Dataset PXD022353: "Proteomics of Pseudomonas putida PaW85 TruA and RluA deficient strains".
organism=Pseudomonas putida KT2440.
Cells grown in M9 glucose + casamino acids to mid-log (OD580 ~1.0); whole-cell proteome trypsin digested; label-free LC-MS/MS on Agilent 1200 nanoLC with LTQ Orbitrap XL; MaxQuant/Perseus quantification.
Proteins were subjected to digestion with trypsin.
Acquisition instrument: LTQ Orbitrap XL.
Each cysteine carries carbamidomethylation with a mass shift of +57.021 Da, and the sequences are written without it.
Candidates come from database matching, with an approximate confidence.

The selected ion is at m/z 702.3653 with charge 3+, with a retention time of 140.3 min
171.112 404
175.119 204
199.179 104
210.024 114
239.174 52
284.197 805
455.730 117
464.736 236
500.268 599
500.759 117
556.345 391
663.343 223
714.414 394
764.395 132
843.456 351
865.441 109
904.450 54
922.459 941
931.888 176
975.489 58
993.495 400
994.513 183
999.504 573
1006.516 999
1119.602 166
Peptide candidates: {"TNRMPLGSAALAGTTYPIDR": "90%"}
Elemental formula: C90H149N27O29S
Precursor error: +0.3 ppm
Share of listed intensity explained: 39%
Bonds covered: 8 of 19
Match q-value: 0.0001
Taxon: Pseudomonas putida
Observed mass: 2104.074 Da
What each peak is:
171.112 404 none
175.119 204 y1
199.179 104 none
210.024 114 none
239.174 52 none
284.197 805 none
455.730 117 b9-H2O^2
464.736 236 b9^2
500.268 599 none
500.759 117 none
556.345 391 none
663.343 223 y5
714.414 394 none
764.395 132 y6
843.456 351 none
865.441 109 y7
904.450 54 y8-H2O
922.459 941 y8
931.888 176 none
975.489 58 y9-H2O
993.495 400 y9
994.513 183 none
999.504 573 b10
1006.516 999 none
1119.602 166 none
Likely interfering peptide: VALIYEGTPGLAAK (2+), giving b2 171.112, b3 284.197, y6 556.345, y8 714.414, y9 843.456, y10 1006.516, y11 1119.602